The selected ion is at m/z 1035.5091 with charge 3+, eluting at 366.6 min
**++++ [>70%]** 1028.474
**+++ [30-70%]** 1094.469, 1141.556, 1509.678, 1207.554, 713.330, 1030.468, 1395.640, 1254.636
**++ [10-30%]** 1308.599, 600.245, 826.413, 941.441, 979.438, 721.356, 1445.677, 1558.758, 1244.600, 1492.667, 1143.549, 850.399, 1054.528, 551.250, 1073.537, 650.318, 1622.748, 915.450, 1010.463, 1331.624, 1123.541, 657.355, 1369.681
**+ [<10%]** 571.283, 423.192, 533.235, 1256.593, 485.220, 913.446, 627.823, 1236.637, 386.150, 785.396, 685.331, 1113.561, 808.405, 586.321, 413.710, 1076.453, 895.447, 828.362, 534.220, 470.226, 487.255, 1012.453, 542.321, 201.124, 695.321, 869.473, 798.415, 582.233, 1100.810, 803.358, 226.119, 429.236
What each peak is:
201.124 a2+
226.119 internal PQ
386.150 internal PQC[+57.0215]
423.192 y3+
429.236 internal DILS
485.220 internal PQC[+57.0215]V
487.255 y4-CH4SO+
533.235 y4-H2O+
534.220 y4-NH3+
551.250 y4+
586.321 y5-CH4SO+
600.245 internal PQC[+57.0215]VD
650.318 y5+
657.355 y6-CH4SO+
685.331 a6+
695.321 b6-H2O+
713.330 b6+
721.356 y6+
828.362 b7+
850.399 y7+
913.446 a8+
915.450 y8-CH4SO+
941.441 b8+
979.438 y8+
1030.468 y9-CH4SO+
1054.528 b9+
1073.537 y19-H2O++
1076.453 y9-H2O+
1094.469 y9+
1113.561 a10+
1123.541 b10-H2O+
1141.556 b10+
1143.549 y10-CH4SO+
1207.554 y10+
1244.600 y11-CH4SO+
1256.593 b11+
1308.599 y11+
1369.681 b12+
1395.640 y12+
1445.677 y13-CH4SO+
1509.678 y13+
1558.758 y14-CH4SO+
1622.748 y14+
Possible peptides:
1) DIPQC[+57.0215]VDILSDILLNSTIDEEAVQM[+15.9949]EK, 99%
PTMs: carbamidomethylation on C5 and oxidation on M25
Chemical formula: C131H218N32O50S2
Explained intensity: 72%
Backbone bonds with an ion: 19 of 26

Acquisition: Species in the dataset: Homo sapiens and Toxoplasma gondii RH. The sample: strain: RH AP2XII-1 mAID / AP2XI-2 mAID; material: infected human foreskin fibroblast cells; genotype: AP2XII-1 and AP2XI-2 conditional double knockdown (auxin-inducible degron); treatment: indole-3-acetic acid (AP2 depletion); time: 48 h; medium: DMEM with 10% fetal bovine serum. Digestion of the proteins employed trypsin. Recorded on Q Exactive HF.